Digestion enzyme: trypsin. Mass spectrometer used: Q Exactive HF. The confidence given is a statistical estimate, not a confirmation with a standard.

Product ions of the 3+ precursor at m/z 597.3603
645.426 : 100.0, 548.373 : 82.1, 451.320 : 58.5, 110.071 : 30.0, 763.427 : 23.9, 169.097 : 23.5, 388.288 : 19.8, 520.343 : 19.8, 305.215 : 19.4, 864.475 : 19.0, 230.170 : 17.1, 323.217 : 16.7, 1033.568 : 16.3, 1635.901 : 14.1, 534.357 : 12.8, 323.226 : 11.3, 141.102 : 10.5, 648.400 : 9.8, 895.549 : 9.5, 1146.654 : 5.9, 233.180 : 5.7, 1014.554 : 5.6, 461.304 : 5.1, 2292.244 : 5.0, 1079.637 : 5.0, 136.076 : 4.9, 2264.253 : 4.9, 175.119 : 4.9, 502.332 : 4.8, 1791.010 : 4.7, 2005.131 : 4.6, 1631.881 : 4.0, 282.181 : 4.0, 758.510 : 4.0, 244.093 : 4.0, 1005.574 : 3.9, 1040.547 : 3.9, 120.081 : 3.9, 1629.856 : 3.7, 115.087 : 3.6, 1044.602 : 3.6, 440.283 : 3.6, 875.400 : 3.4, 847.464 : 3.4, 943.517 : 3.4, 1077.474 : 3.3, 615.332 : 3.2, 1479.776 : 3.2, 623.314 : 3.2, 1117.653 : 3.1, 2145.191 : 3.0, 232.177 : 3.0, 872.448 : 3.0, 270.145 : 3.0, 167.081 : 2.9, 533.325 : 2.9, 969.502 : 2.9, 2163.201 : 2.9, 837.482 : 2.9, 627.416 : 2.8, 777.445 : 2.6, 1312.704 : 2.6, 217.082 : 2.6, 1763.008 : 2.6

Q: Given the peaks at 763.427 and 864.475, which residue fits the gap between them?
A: The peaks are 101.048 apart, matching threonine (T) with residue mass 101.048.

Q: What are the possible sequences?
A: SK[+304.2071]QDTPALPPK[+304.2071]
ID confidence: 0.99
Next best: none

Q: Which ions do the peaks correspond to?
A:
- 645.426: y(3)
- 548.373: y(2)
- 451.320: y(1)
- 763.427: b(4)
- 169.097: PA internal
- 520.343: b(2)
- 305.215: intact tag
- 864.475: b(5)
- 323.217: y(3)++
- 141.102: PA-CO internal
- 648.400: b(3)
- 1014.554: b(7)-H2O
- 502.332: b(2)-H2O
- 282.181: PAL internal
- 758.510: y(4)
- 244.093: QD internal
- 943.517: b(6)-H2O
- 270.145: TPA internal
- 627.416: y(3)-H2O
- 777.445: K[+304.2071]QDT internal
- 217.082: DT internal

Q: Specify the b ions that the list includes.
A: b2, b3, b4 and b5.